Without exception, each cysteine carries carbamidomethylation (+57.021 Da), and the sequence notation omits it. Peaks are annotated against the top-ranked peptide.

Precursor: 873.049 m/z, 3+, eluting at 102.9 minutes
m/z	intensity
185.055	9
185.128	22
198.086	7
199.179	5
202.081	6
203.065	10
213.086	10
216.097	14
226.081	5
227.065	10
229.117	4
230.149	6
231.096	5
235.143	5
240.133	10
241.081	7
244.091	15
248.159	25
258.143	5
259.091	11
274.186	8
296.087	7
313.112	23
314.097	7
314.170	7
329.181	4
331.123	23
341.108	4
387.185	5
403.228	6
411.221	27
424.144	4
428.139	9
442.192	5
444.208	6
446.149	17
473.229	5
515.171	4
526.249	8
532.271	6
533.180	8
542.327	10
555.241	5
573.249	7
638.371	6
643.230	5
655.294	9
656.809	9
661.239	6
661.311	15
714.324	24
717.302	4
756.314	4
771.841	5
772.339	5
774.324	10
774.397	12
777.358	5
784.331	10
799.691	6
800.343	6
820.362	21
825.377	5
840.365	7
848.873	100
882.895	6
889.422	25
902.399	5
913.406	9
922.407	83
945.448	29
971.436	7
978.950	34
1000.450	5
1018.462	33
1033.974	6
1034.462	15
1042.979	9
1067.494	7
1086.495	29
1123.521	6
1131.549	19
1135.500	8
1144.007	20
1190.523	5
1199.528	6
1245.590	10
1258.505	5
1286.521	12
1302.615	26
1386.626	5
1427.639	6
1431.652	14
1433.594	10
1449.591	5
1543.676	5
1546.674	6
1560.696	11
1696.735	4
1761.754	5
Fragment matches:
y2	248.159
y3	411.221
y4	526.249
y5	655.294
y6	784.331
y10^2+	656.809
y11	1427.639
y11^2+	714.324
y12^2+	771.841
y13^2+	820.362
y14	1696.735
y14^2+	848.873
y15^2+	922.407
y16^2+	978.950
y17^2+	1042.979
y18^2+	1086.495
y19^2+	1144.007
b2	203.065
b3	331.123
b4	446.149
b5	533.180
b6	661.239
b7	774.324
y2-H2O	230.149
y14-NH3^2+	840.365
y15-H2O^2+	913.406
y17-H2O^2+	1033.974
y17-NH3^2+	1034.462
y19-NH3^2+	1135.500
y20-NH3^2+	1199.528
b2-H2O	185.055
b3-H2O	313.112
b3-NH3	314.097
b4-H2O	428.139
b5-H2O	515.171
b6-H2O	643.230
b7-H2O	756.314
int. SQ-H2O	198.086
int. PD	213.086
int. SQ	216.097
int. EE-CO	231.096
int. EE-H2O	241.081
int. QD	244.091
int. EE	259.091
int. SQL	329.181
int. DSQL	444.208
y12^2+ isotope	772.339
Leading candidate: DSQDSQLFGPDDRMQIEEDYTK
Conf.: secure
Modified residues: none; Formula: C109H165N29O44S; Monoisotopic mass: 2616.1286 Da; Matched intensity: 60%; Bond coverage: 16 of 21; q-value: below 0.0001; Source protein: Plectin b (LOC115567390, A0A671WSJ2); Position in protein: 972-993; Protein's organism: Sparus aurata; Order not fixed by the main ion series: D1-S2, R13-I16, T21-K22

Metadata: The sample is from Sparus aurata. Recorded for this sample: material: skin mucus; treatment: hypoxia. The proteins were cleaved with trypsin. The experiment used Q Exactive as its mass spectrometer.